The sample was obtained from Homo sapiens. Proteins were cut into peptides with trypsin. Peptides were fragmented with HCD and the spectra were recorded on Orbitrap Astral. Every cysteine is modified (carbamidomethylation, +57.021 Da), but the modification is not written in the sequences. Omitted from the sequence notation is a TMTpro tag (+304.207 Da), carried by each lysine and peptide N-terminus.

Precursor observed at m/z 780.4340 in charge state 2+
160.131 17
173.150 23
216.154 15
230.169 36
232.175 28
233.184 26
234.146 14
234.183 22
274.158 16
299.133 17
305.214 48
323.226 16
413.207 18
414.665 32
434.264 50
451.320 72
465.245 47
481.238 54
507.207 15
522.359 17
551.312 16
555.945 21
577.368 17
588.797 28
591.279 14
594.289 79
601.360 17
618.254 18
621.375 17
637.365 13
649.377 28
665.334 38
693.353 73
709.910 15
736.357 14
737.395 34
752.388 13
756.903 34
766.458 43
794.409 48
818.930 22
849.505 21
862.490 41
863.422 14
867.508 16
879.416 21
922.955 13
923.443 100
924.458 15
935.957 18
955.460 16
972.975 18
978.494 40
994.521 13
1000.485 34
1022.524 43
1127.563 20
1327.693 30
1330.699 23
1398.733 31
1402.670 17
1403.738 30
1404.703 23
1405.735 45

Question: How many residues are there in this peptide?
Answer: It has 8 residues.

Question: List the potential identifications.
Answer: CEVTEVSK
Confidence: 0.99

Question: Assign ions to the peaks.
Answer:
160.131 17 ?
173.150 23 ?
216.154 15 ?
230.169 36 ?
232.175 28 ?
233.184 26 ?
234.146 14 ?
234.183 22 ?
274.158 16 ?
299.133 17 ?
305.214 48 tag ion
323.226 16 ?
413.207 18 ?
414.665 32 ?
434.264 50 y5²⁺
451.320 72 y1
465.245 47 b1
481.238 54 ?
507.207 15 ?
522.359 17 ?
551.312 16 ?
555.945 21 ?
577.368 17 ?
588.797 28 ?
591.279 14 ?
594.289 79 b2
601.360 17 ?
618.254 18 ?
621.375 17 ?
637.365 13 ?
649.377 28 ?
665.334 38 ?
693.353 73 b3
709.910 15 ?
736.357 14 ?
737.395 34 ?
752.388 13 ?
756.903 34 ?
766.458 43 y4
794.409 48 b4
818.930 22 ?
849.505 21 y5-H2O
862.490 41 ?
863.422 14 ?
867.508 16 y5
879.416 21 ?
922.955 13 ?
923.443 100 b5
924.458 15 ?
935.957 18 ?
955.460 16 ?
972.975 18 ?
978.494 40 ?
994.521 13 a6
1000.485 34 ?
1022.524 43 b6
1127.563 20 ?
1327.693 30 ?
1330.699 23 ?
1398.733 31 ?
1402.670 17 ?
1403.738 30 ?
1404.703 23 ?
1405.735 45 ?

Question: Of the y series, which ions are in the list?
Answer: y1, y4 and y5.

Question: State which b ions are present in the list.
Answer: b1, b2, b3, b4, b5 and b6.

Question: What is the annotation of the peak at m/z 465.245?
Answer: The identity of the m/z 465.245 peak is b1: the first residue (C), charge 1+.

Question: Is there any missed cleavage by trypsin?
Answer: The peptide contains none.